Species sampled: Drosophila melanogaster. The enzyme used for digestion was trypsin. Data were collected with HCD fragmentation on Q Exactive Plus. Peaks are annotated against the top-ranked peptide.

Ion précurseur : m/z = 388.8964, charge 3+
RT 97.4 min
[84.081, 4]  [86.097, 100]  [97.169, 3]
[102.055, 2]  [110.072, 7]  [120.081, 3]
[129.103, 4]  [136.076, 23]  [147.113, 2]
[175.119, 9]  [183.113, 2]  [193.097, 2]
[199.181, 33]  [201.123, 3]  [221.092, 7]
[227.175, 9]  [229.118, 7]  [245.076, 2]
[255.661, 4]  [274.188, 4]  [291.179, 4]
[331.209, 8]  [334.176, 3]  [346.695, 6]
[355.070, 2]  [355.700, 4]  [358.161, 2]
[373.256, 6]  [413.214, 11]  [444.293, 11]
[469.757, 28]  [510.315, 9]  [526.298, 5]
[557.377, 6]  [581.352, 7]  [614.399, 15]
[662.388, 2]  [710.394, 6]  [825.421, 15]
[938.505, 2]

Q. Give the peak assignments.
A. 175.119 (y1 +R), 274.188 (y2 +V), 373.256 (y3 +V), 510.315 (y4 +H), 255.661 (y4++), 581.352 (y5 +A), 291.179 (y5++), 710.394 (y6 +E), 355.700 (y6++), 825.421 (y7 +D), 413.214 (y7++), 938.505 (y8 +L), 469.757 (y8++), 526.298 (y9++ +I), 227.175 (b2 +II), 346.695 (y6-H2O++), 199.181 (a2), 201.123 (internal LD-CO), 229.118 (internal LD), 245.076 (internal DE), 358.161 (internal LDE), 86.097 (imm L/I), 102.055 (imm E), 110.072 (imm H)

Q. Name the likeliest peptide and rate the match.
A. IILDEAHVVR, confident, 99%
Probably mixed in: YGLIGVR (2+, m/z 389.23): 221.092 (b2), 331.209 (y3), 334.176 (b3), 444.293 (y4), 557.377 (y5), 614.399 (y6)